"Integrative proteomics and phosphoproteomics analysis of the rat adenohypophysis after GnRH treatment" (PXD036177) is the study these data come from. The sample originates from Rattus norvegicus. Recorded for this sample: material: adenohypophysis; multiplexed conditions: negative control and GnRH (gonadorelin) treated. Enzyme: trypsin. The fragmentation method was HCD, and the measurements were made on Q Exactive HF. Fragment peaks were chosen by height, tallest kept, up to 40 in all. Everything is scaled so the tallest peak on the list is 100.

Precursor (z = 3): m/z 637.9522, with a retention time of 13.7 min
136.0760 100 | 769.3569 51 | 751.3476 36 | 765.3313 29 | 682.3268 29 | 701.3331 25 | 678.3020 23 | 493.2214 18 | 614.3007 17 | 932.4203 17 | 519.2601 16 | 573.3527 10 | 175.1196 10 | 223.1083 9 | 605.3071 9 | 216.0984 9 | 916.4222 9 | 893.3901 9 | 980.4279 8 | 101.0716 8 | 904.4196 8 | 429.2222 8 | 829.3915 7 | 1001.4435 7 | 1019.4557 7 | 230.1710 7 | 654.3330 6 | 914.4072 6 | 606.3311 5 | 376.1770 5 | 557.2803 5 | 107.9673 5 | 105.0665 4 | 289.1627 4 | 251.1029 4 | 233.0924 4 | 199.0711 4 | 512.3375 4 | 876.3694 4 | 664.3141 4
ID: (tmt)-DSSYSYSQSGQGM(ox)NR
Match probability: 0.99
Other candidates: nothing close
Elemental formula: C74[13C]4H119N22[15N]O31S; Monoisotopic mass: 1910.8268 Da; Bonds covered: 10 of 14; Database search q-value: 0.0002; Species: Rattus norvegicus
Fragment assignments: [(136.0760, "immonium Y"), (769.3569, "b5"), (751.3476, "b5-H2O"), (765.3313, "y7"), (682.3268, "b4"), (701.3331, "y7-CH4SO"), (678.3020, "y6"), (493.2214, "y4"), (614.3007, "y6-CH4SO"), (932.4203, "b6"), (519.2601, "b3"), (175.1196, "y1"), (223.1083, "SY-CO internal"), (216.0984, "SQ internal"), (916.4222, "y9-CH4SO"), (893.3901, "y8"), (980.4279, "y9"), (101.0716, "immonium Q"), (429.2222, "y4-CH4SO"), (829.3915, "y8-CH4SO"), (1001.4435, "b7-H2O"), (1019.4557, "b7"), (230.1710, "intact tag"), (654.3330, "a4"), (914.4072, "b6-H2O"), (557.2803, "y5-CH4SO"), (289.1627, "y2"), (251.1029, "SY internal"), (233.0924, "SY-H2O internal"), (876.3694, "y8-NH3"), (664.3141, "b4-H2O")]